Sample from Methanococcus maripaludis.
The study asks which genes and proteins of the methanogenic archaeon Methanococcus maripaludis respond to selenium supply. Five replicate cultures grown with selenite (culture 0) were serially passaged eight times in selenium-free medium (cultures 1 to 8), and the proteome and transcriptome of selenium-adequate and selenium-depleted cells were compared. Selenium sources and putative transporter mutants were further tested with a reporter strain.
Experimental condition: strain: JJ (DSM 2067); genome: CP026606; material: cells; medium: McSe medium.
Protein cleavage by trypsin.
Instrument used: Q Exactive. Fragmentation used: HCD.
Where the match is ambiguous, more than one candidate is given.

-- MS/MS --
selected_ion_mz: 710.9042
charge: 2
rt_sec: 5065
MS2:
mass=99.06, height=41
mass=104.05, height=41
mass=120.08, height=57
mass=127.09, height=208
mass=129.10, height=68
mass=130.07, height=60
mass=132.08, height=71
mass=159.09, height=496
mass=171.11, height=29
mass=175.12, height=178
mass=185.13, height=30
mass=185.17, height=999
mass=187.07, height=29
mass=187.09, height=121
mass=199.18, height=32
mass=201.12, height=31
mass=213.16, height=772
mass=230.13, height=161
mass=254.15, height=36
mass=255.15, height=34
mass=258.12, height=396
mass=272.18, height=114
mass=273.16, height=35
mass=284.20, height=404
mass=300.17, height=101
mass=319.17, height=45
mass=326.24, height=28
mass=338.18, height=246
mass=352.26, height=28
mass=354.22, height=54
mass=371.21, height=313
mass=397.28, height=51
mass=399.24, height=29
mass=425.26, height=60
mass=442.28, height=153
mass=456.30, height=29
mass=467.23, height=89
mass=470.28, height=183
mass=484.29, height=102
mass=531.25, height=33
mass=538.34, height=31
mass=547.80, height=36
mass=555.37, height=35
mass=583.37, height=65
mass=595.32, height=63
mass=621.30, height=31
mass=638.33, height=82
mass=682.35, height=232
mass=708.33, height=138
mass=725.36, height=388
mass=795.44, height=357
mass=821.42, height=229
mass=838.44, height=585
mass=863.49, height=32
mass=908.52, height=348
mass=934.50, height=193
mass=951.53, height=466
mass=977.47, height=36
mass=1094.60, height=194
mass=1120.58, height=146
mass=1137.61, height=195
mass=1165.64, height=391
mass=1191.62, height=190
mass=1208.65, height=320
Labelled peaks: 185.17 -> a2, 213.16 -> b2, 838.44 -> y6, 159.09 -> imm W, 951.53 -> y7, 284.20 -> b3, 258.12 -> internal-AW, 725.36 -> y5, 1208.65 -> y9, 371.21 -> internal-IAW, 338.18 -> y2, 821.42 -> y6-NH3, 1137.61 -> y8, 934.50 -> y7-NH3, 1191.62 -> y9-NH3, 470.28 -> b4, 175.12 -> y1, 230.13 -> internal-AW-CO, 442.28 -> a4, 1120.58 -> y8-NH3, 708.33 -> y5-NH3, 272.18 -> internal-WL-CO, 484.29 -> internal-IAWL, 300.17 -> internal-WL, 467.23 -> y3, 638.33 -> y4, 583.37 -> b5, 555.37 -> a5, 201.12 -> internal-LS, 621.30 -> y4-NH3, 185.13 -> internal-IA
What it could be:
- VIAWLLSK[+43.0058]EYR (probable, 90%)
Modifications: carbamylation on K8
Elemental formula: C67H105N17O17
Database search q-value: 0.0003
Precursor neutral mass: 1419.794 Da
Residues whose order the peaks leave open: V1-I2